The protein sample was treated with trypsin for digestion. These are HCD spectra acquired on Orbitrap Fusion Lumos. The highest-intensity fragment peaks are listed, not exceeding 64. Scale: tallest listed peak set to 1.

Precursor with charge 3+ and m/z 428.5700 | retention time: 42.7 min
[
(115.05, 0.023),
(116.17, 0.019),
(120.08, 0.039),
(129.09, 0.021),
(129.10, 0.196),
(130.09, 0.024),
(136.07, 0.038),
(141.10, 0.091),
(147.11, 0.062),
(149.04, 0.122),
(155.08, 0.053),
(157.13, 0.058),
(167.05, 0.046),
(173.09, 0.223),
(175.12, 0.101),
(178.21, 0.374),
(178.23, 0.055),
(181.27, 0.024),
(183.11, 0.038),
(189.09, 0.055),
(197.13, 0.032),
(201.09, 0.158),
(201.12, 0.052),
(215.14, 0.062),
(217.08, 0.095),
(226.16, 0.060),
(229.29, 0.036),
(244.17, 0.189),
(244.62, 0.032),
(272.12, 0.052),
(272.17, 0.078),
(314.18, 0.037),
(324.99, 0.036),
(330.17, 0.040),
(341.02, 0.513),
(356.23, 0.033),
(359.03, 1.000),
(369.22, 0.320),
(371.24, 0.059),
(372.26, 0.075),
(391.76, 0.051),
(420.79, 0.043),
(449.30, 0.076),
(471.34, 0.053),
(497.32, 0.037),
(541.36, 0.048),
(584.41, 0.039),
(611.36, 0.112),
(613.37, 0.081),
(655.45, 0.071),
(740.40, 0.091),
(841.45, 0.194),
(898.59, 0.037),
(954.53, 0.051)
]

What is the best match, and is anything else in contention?
LSEITEK(gg)PPR
Confidence: 99%

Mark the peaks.
369.22 is y(3) | 841.45 is y(6) | 611.36 is y(4) | 175.12 is y(1) | 740.40 is y(5) | 272.17 is y(2) | 201.12 is b(2) | 954.53 is y(7) | 330.17 is b(3) | 183.11 is b(2)-H2O

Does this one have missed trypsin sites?
Missed sites: 0.